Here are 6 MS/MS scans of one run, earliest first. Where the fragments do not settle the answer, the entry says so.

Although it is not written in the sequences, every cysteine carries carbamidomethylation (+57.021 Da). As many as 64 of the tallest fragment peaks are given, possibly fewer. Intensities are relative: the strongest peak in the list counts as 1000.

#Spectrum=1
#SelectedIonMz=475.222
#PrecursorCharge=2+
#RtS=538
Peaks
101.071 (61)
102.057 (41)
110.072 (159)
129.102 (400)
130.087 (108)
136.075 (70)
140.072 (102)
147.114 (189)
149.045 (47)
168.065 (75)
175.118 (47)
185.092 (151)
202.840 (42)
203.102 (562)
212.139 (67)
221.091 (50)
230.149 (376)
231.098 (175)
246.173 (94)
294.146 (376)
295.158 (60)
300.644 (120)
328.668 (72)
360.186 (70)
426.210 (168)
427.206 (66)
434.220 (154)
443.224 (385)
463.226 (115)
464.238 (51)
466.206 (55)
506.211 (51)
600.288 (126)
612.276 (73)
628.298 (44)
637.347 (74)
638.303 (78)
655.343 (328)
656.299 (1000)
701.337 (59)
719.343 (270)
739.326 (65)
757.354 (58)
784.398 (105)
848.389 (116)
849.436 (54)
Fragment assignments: 656.299: b6; 203.102: a2; 129.102: y1-H2O; 443.224: prec-CH4SO++; 230.149: y2-CH4SO; 294.146: y2; 719.343: y6; 147.114: y1; 231.098: b2; 426.210: b4-H2O; 848.389: y7; 130.087: y1-NH3; 784.398: y7-CH4SO; 360.186: y6++; 701.337: y6-H2O
Rank 1: TEGRPDM[+15.9949]K [strong]
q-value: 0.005
Precursor neutral mass: 948.429 Da

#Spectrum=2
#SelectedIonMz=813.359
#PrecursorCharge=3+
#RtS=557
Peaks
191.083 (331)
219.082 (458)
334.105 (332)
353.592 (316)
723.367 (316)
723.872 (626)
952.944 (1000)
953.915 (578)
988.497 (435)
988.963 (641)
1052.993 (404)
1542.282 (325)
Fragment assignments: 952.944: y18++; 219.082: b2; 1052.993: y20++; 334.105: b3; 191.083: a2; 723.367: y13++
Rank 1: M[+15.9949]ADEAGSEADHEGTHSTKRGHAK [weak]
Precursor neutral mass: 2437.055 Da

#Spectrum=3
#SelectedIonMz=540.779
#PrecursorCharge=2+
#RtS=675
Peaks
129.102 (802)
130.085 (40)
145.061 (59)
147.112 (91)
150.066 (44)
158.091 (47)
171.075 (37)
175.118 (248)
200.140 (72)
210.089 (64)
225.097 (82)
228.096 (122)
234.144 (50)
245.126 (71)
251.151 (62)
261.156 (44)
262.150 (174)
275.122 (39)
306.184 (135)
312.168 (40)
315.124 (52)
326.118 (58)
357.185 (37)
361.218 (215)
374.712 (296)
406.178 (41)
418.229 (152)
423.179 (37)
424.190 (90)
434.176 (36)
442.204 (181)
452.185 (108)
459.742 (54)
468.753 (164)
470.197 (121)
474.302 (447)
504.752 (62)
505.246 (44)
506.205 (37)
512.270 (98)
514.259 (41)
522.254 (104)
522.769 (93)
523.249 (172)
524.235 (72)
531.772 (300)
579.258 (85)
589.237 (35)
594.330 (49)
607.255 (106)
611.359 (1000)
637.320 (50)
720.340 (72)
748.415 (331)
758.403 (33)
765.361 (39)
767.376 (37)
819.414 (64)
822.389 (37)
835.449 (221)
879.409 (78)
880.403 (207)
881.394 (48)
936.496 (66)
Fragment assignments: 611.359: y5; 474.302: y4; 748.415: y6; 531.772: prec-H2O++; 374.712: y6++; 175.118: y1; 835.449: y7; 361.218: y3; 442.204: a5; 262.150: y2; 468.753: y8++; 418.229: y7++; 306.184: y5++; 228.096: b3-H2O; 470.197: b5; 452.185: b5-H2O; 607.255: b6; 512.270: y9++; 579.258: a6; 225.097: internal-SH; 720.340: b7; 245.126: y2-NH3; 936.496: y8; 819.414: b8; 251.151: internal-HL; 145.061: b2; 459.742: y8-H2O++; 315.124: b4-H2O; 594.330: y5-NH3; 158.091: y1-NH3; 275.122: internal-HH
Rank 1: GSTSHHLVSR [very strong]
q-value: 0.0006
Precursor neutral mass: 1079.543 Da

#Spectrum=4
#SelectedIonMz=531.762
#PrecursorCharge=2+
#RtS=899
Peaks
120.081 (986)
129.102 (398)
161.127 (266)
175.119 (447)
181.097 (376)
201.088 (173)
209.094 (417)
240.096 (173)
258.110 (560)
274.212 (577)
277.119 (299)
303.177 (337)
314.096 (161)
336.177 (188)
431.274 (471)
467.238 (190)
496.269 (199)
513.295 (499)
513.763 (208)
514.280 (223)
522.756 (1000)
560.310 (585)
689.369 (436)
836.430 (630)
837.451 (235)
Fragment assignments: 522.756: prec-H2O++; 120.081: immonium F; 836.430: y6; 560.310: y4; 431.274: y3; 175.119: y1; 689.369: y5; 209.094: b2-H2O; 303.177: y2; 277.119: internal-FE; 467.238: y7++; 336.177: y5-H2O++
Rank 1: EPFEEKQR [very strong]
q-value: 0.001
Precursor neutral mass: 1061.509 Da

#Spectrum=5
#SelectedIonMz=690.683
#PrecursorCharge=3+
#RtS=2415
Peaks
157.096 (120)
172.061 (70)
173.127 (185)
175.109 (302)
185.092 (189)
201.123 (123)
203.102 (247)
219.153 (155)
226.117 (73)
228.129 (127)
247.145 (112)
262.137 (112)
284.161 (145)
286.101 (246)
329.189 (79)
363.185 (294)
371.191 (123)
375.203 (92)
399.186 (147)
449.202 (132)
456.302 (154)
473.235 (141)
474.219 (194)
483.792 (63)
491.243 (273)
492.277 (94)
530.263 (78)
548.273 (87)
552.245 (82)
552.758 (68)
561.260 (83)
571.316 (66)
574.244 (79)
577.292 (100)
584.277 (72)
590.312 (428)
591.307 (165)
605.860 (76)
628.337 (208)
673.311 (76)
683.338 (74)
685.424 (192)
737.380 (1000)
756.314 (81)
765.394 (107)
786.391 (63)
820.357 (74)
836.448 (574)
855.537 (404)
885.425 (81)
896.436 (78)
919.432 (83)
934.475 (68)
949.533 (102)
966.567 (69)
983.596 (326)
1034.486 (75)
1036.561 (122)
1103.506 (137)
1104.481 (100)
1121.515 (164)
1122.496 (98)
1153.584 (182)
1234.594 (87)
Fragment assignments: 737.380: y6; 836.448: y7; 590.312: y5; 175.109: a2; 363.185: y3; 491.243: y4; 203.102: b2; 474.219: y4-NH3; 185.092: b2-H2O; 173.127: internal-TV-CO; 1121.515: b10; 284.161: b3-H2O; 473.235: y4-H2O; 1103.506: b10-H2O; 449.202: b4; 201.123: internal-TV; 1036.561: y9; 262.137: y2; 247.145: internal-VF; 949.533: y8; 1104.481: b10-NH3; 375.203: internal-M[+15.9949]VK; 1234.594: b11; 548.273: b5; 561.260: b10++; 896.436: b16-NH3++; 530.263: b5-H2O; 1034.486: b9; 934.475: y16++
Rank 1: TTVM[+15.9949]VKNEDSLVFVQTDK [very strong]
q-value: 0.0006
Precursor neutral mass: 2069.027 Da

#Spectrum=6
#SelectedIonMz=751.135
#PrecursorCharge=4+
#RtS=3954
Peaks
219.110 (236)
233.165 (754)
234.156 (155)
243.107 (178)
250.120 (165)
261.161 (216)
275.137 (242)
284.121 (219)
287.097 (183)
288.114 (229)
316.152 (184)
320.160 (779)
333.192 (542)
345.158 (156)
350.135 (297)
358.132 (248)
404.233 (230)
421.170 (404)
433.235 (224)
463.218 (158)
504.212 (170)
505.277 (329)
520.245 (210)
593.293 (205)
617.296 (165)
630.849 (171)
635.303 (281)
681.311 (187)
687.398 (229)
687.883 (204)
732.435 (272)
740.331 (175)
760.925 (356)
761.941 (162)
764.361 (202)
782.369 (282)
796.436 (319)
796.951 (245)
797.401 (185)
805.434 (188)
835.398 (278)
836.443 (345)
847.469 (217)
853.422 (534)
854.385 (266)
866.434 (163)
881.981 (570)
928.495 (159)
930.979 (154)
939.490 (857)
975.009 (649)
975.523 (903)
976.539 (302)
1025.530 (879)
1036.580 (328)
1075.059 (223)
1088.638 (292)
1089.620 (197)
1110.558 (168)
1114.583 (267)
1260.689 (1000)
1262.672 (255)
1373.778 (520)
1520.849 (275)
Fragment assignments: 1260.689: y11; 1025.530: y19++; 939.490: y17++; 320.160: b3; 233.165: internal-FI-CO; 975.009: y18++; 881.981: y16++; 333.192: y2; 853.422: b8; 1373.778: y12; 421.170: internal-SDFA; 760.925: y13++; 505.277: y4; 796.436: y14++; 350.135: internal-SDF; 1088.638: y9; 782.369: b7; 635.303: b6; 835.398: b8-H2O; 1520.849: y13; 732.435: y6; 358.132: internal-ADGN; 219.110: internal-AF; 404.233: y3; 687.398: y12++; 1075.059: y20++; 847.469: y7; 261.161: internal-FI; 764.361: b7-H2O; 316.152: internal-ISD; 287.097: internal-DGN; 243.107: internal-GNA; 630.849: y11++; 617.296: b6-H2O; 463.218: internal-FISD; 930.979: y17-NH3++
Rank 1: TAFISDFAVTADGNAFIGDIKDKVTAWK [very strong]
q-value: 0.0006
Precursor neutral mass: 3000.511 Da

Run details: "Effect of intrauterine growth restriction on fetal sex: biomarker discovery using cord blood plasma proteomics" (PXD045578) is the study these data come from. Species: Homo sapiens. Plasma reduced with DTT, alkylated with iodoacetamide, S-trap trypsin digestion, HLB desalting; nanoLC C18 120 min gradient on Orbitrap Fusion Lumos, DDA with ion-trap HCD MS/MS. Experimental condition: material: cord blood plasma. The digestion used trypsin. For these measurements the instrument was Orbitrap Fusion Lumos and fragmentation was done by HCD.